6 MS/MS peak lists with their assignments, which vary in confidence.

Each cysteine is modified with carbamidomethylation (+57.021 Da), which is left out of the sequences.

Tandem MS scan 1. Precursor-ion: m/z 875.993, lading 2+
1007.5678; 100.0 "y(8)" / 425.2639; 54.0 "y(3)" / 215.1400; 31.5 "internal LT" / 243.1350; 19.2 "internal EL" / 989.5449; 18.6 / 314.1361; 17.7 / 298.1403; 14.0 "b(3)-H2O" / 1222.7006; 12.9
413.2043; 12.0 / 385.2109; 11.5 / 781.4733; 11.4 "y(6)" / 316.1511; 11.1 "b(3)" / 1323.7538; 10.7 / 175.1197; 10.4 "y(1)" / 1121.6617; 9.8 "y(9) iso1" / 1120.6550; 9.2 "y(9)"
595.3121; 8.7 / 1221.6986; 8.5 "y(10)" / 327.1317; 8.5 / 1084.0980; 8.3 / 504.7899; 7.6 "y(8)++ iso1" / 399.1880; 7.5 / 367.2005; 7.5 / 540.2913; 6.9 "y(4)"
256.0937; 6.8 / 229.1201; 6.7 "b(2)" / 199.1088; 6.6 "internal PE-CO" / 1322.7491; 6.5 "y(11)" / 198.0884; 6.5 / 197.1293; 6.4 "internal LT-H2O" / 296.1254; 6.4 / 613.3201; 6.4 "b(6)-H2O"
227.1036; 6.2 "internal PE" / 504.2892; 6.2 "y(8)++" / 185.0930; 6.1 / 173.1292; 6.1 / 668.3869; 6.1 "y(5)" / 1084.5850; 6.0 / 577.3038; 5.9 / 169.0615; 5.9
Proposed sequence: LDSLTTIPELKDHLR [high]
Calculated monoisotopic mass: 1749.9625 Da
Species: Homo sapiens
Measured neutral mass: 1749.971 Da
Order not shown by the fragments: L1-D2, P8-E9, H13-L14

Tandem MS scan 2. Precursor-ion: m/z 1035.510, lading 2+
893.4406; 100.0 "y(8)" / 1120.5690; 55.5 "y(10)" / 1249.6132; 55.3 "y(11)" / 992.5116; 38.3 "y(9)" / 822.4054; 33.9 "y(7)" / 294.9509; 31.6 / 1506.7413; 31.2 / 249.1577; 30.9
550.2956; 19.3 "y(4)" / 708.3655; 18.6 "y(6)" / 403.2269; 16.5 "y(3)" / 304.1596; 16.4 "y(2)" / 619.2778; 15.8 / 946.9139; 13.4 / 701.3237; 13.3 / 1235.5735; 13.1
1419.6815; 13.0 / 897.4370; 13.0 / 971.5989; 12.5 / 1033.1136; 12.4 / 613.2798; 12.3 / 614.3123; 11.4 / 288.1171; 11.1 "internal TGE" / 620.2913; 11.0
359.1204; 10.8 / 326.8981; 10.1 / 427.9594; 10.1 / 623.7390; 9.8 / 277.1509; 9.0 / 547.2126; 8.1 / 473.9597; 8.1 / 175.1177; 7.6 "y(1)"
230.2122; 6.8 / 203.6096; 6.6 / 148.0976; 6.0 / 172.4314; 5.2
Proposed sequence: (+42.01)-YITGESKEQVANSAFVER [low]; YITGESK(+42.01)EQVANSAFVER [low]
Same sequence; the site is what is uncertain.
Measured neutral mass: 2069.005 Da

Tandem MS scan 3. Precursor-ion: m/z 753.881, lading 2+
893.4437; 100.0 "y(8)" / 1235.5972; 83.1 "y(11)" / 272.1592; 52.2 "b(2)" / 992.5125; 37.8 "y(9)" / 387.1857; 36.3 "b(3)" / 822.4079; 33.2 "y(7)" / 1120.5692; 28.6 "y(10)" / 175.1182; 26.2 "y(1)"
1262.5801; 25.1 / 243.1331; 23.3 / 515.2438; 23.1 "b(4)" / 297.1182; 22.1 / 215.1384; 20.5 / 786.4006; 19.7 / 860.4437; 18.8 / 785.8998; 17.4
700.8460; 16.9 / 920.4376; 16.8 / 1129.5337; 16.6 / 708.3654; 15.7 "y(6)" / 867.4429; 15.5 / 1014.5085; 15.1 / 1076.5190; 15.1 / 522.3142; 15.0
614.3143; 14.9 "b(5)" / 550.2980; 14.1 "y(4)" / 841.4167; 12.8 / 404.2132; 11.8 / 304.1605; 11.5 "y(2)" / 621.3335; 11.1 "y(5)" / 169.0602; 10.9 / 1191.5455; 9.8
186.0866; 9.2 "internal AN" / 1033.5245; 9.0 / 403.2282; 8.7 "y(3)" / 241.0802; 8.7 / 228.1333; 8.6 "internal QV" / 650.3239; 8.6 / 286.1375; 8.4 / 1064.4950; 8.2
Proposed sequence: (+42.01)-TKDQVANSAFVER [high]
Calculated monoisotopic mass: 1505.7474 Da
Species: Homo sapiens
Measured neutral mass: 1505.747 Da
Order not shown by the fragments: T1-K2

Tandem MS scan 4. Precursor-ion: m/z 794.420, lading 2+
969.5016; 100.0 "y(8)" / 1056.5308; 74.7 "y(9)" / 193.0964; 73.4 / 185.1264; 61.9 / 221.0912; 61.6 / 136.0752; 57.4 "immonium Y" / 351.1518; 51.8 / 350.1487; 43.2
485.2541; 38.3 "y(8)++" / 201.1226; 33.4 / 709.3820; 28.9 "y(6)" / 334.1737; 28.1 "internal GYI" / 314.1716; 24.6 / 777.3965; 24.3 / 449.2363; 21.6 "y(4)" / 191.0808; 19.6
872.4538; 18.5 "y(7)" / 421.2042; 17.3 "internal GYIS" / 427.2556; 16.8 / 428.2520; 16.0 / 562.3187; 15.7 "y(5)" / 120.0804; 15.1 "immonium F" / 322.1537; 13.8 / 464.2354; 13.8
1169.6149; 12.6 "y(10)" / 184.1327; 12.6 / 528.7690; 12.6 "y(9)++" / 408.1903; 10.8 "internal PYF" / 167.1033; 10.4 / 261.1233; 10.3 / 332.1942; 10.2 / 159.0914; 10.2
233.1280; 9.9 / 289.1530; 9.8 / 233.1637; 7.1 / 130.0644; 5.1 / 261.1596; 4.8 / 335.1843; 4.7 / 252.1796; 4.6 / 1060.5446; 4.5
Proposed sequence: (+42.01)-RGYISPYFINTSK [fairly high]
Calculated monoisotopic mass: 1586.8093 Da
Species: Homo sapiens
Measured neutral mass: 1586.825 Da
Order not shown by the fragments: R1-Y3, N10-K13

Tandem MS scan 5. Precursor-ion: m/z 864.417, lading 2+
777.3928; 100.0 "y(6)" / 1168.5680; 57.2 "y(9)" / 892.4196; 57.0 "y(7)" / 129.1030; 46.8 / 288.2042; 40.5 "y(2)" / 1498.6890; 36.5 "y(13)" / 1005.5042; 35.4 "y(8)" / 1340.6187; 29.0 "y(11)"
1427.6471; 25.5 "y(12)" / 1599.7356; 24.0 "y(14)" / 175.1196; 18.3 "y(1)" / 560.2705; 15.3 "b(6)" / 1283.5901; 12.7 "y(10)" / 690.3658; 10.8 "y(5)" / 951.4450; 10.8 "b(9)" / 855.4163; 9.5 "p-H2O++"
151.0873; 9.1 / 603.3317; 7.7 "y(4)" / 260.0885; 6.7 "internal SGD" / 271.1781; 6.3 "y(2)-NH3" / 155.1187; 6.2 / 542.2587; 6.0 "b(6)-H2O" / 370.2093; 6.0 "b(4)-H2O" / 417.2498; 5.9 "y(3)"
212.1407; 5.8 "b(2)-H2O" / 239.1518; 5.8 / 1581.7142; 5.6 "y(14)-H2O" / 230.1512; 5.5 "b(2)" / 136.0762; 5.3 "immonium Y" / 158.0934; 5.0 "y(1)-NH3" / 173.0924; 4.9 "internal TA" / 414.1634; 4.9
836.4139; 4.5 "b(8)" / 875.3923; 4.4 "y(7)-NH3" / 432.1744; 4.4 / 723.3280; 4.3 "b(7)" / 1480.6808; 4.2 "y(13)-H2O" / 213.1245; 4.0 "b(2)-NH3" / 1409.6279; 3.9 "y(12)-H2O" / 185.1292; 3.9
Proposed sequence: KTASGDYIDSSWELR [high]
Calculated monoisotopic mass: 1726.8162 Da
Species: Homo sapiens
Measured neutral mass: 1726.819 Da
Order not shown by the fragments: none

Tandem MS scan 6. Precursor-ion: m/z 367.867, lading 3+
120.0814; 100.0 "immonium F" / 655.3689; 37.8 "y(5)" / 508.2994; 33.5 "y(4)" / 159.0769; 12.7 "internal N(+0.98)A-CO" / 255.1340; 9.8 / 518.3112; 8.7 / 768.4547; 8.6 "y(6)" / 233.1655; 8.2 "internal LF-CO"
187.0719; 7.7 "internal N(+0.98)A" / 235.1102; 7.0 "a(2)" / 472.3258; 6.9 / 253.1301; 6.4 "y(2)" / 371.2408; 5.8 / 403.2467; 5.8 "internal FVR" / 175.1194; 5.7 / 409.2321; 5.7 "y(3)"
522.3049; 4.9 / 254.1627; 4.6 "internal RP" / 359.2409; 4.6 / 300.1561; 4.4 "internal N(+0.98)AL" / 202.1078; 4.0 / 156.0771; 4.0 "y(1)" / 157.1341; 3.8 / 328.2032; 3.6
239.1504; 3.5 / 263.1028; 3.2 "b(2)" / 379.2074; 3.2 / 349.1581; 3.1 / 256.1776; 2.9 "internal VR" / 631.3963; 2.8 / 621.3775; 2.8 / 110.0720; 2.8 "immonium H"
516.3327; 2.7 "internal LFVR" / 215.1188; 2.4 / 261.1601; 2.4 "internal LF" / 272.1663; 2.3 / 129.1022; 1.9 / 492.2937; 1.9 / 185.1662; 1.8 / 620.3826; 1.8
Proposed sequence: FN(+0.98)ALFVRPH [high]
Calculated monoisotopic mass: 1100.5767 Da
Species: Homo sapiens
Measured neutral mass: 1100.579 Da
Order not shown by the fragments: F1-N2

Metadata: Species: Homo sapiens. The data were collected using HCD fragmentation.